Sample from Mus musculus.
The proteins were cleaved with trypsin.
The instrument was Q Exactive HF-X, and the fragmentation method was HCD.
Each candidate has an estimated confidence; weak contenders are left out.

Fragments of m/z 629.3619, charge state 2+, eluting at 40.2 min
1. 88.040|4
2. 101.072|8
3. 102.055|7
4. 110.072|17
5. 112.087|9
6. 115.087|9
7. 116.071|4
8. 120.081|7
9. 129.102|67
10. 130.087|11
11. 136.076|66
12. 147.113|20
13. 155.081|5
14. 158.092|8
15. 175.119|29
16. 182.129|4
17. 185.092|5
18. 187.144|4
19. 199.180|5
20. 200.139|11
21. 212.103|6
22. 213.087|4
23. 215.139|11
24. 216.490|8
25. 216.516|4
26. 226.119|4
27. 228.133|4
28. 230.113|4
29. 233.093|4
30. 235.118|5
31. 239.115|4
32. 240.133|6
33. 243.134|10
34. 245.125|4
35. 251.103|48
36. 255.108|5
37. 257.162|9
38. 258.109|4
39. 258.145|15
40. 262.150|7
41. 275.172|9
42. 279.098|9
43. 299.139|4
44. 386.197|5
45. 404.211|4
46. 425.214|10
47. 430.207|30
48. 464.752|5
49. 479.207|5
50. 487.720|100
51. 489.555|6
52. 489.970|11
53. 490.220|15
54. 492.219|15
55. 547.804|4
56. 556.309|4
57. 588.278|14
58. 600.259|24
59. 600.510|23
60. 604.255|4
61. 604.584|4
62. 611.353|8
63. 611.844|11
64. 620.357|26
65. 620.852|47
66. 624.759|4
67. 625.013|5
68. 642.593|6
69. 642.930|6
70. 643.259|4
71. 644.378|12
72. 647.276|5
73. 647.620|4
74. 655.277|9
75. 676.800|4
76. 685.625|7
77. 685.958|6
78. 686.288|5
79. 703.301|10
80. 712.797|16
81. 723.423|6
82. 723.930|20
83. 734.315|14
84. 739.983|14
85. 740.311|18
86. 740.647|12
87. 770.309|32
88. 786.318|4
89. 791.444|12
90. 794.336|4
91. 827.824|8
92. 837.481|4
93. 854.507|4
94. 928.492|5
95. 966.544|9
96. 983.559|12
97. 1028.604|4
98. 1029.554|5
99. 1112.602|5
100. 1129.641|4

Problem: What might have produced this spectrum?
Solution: {"QTELRLLEQK": "99%"}

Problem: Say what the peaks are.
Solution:
101.072 → a1
102.055 → immonium E
112.087 → immonium R-NH3
129.102 → y1-H2O
130.087 → y1-NH3
147.113 → y1
212.103 → b2-H2O
213.087 → b2-NH3
230.113 → b2
257.162 → y2-H2O
258.145 → y2-NH3
275.172 → y2
386.197 → y3-H2O
404.211 → y3
547.804 → b9-NH3++
556.309 → b9++
620.357 → precursor-H2O++
620.852 → precursor-NH3++
723.423 → b6-H2O
837.481 → b7-NH3
854.507 → b7
966.544 → b8-NH3
983.559 → b8
1028.604 → y8
1129.641 → y9

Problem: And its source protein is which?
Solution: Pinin (Pnn, O35691), residues 202 to 211.